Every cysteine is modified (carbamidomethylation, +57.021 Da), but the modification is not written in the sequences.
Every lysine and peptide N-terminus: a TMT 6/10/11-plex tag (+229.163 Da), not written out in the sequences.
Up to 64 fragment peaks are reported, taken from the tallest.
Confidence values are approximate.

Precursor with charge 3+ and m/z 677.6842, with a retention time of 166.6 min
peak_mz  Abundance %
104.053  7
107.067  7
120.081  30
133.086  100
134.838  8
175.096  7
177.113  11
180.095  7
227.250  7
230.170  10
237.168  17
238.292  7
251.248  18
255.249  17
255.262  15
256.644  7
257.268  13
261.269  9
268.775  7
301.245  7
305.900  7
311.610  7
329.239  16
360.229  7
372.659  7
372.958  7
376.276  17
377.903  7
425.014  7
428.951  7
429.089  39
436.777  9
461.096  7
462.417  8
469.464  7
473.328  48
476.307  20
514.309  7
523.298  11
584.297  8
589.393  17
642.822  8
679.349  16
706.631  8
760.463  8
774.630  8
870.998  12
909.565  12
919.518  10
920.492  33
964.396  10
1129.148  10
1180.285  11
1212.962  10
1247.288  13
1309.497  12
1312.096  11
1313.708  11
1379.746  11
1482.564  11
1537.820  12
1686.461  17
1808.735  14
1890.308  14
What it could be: {"VFITDDFNDMMPK": "near certain, 99%"}
Modified residues: only the fixed ones; Calculated mass: 2030.0259 Da; Precursor mass error: +2.4 ppm; Matched intensity: 26%; Bonds covered: 6 of 12; Protein match: Endoplasmin (A0A3Q2FP25); Residues: 418-430; Order taken from the database: T4-D6, F7-M11
Ions assigned: 473.328 is y2 | 920.492 is b6 | 120.081 is imm F | 476.307 is b2 | 376.276 is y1 | 589.393 is b3 | 237.168 is y2++ | 329.239 is b1 | 230.170 is whole tag | 104.053 is imm M | 301.245 is a1

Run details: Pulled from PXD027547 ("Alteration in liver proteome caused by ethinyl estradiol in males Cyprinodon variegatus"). Sample organism: Cyprinodon variegatus. Sample conditions: run type: fraction series; material: liver; sex: male; TMT mix: 5 ethinyl estradiol 100 ng/L pools and 5 solvent control (DMSO) pools; time: 7 days exposure. Enzymatic digestion was performed using trypsin. MS instrument: LTQ Orbitrap Elite.